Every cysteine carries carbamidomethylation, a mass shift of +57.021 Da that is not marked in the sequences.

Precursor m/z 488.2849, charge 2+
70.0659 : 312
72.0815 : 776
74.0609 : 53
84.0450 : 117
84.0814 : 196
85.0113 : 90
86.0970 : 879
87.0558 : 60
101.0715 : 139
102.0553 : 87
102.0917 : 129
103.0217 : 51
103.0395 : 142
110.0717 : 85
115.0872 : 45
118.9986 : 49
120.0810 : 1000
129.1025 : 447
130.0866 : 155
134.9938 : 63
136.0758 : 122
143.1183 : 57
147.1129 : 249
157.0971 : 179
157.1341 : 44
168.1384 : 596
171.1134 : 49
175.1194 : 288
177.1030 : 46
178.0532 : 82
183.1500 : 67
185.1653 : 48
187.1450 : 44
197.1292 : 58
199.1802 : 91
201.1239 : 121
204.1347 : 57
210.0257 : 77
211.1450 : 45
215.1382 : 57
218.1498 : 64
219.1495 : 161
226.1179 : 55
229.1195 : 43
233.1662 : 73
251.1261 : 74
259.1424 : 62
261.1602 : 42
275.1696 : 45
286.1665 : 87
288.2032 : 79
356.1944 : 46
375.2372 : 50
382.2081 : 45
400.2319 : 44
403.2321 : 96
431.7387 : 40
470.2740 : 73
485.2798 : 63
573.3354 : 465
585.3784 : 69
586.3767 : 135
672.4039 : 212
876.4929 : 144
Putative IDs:
  VGFVGLNAAK (firm)
Elemental formula: C45H74N12O12
Monoisotopic mass: 974.5549 Da
Matched intensity: 55%
Bonds covered: 7 of 9
Source protein: Galactose/lactose metabolism regulatory protein GAL80 (GAL80, P04387)
Protein positions: 20-29
Protein's organism: Saccharomyces cerevisiae
Order not fixed by the main ion series: G5-L6, N7-A8
Peak assignments: V immonium 72.08, K-NH3 immonium 84.08, L/I immonium 86.10, N immonium 87.06, F immonium 120.08, a2 129.10, y1-NH3 130.09, internal GL-CO 143.12, y1 147.11, b2 157.10, internal GL 171.11, y2-NH3 201.12, y2 218.15, internal GLNA 356.19, a4 375.24, b4 403.23, b6 573.34, y7 672.40, y9 876.49

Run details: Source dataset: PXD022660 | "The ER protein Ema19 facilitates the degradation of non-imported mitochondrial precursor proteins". Species listed for the study: Chlamydomonas reinhardtii and Saccharomyces cerevisiae. Recorded for this sample: material: cell lysate; medium: full medium with 2% glucose; extract: GFP-Trap co-immunoprecipitation, on-bead tryptic digest. Proteins were cut into peptides with trypsin. Note that the instrument was Q Exactive HF. Peaks come from MaxQuant's processed lists, in which most multiply charged fragments are given as 1+.